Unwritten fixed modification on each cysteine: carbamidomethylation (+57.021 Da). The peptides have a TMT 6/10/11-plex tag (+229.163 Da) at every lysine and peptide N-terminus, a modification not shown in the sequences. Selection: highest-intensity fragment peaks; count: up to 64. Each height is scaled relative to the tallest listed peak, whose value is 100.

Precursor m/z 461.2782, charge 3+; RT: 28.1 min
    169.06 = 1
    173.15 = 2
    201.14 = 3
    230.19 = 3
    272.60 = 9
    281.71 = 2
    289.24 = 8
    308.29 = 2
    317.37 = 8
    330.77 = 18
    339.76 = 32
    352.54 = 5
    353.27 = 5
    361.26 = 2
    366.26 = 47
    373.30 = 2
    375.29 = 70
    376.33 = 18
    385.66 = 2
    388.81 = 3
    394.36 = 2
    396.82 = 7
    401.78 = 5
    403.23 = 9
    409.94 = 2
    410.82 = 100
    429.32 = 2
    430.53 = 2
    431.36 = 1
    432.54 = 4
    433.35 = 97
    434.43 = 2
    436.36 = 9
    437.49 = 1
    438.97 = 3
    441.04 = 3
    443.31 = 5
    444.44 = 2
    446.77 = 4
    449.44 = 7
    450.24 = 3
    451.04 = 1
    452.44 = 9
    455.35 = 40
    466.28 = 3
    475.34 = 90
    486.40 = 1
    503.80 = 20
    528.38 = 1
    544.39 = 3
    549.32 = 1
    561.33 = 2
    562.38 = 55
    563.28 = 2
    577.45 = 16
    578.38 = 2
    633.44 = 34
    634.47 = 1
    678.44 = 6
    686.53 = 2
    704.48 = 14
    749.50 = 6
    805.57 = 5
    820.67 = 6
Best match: PHITAAEGK
Assignment confidence: 99%
Molecular formula: C56[13C]8H106N14[15N]2O17; Calculated monoisotopic mass: 1380.8131 Da; Matched intensity: 86%; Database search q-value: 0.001; Precursor neutral mass: 1380.813 Da; Order taken from the database: P1-I3
Interpreted peaks:
  376.33 y1
  433.35 y2
  562.38 y3
  633.44 y4
  317.37 y4^2
  704.48 y5
  805.57 y6
  403.23 y6^2
  577.45 b3
  289.24 b3^2
  678.44 b4
  339.76 b4^2
  749.50 b5
  375.29 b5^2
  820.67 b6
  410.82 b6^2
  475.34 b7^2
  503.80 b8^2
  544.39 y3-18
  330.77 b4-18^2
  366.26 b5-18^2
  436.36 a2
  455.35 prec-18^3
  434.43 y2 M+1
  563.28 y3 M+1
  578.38 b3 M+1
  634.47 y4 M+1

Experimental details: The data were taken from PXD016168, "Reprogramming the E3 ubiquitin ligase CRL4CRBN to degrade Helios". Sample from Homo sapiens. Experimental condition: run type: fraction series; strain: Jurkat; material: cells; health: T-cell acute lymphoblastic leukemia cell line; time: 4 hours; tmt channels: vehicle (DMSO) x3, ALV1 1 µM, ALV2 1 µM; fraction: 12. Digestion of the proteins employed trypsin. The peptide ions were fragmented by CID; the mass spectrometer was Orbitrap Fusion Lumos. Fragments were measured at unit resolution, so match them within 0.5 m/z.